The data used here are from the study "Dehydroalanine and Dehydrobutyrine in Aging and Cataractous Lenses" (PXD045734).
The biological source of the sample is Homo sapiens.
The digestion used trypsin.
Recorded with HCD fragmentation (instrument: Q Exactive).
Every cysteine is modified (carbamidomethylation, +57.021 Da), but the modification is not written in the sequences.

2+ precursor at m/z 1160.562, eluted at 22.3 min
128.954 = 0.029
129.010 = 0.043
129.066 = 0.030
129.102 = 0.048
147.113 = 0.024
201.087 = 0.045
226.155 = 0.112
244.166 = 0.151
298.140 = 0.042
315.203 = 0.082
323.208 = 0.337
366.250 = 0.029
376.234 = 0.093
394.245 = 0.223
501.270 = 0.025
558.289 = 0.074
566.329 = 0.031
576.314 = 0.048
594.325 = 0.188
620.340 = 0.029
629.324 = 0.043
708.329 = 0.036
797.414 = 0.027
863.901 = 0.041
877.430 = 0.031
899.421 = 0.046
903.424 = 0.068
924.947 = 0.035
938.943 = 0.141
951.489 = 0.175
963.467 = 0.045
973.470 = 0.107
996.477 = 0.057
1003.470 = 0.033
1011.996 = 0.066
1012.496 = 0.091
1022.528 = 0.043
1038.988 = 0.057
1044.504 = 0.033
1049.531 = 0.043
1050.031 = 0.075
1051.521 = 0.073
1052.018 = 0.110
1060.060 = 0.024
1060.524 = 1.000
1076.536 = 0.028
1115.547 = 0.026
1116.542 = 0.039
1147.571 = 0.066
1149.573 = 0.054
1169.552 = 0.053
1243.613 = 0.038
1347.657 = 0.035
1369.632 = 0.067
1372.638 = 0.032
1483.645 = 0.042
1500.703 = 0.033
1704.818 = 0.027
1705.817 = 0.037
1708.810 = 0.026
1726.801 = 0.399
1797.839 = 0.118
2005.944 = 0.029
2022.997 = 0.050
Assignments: no ion series assigned
Sequence: no reliable match
Neutral mass: 2319.109 Da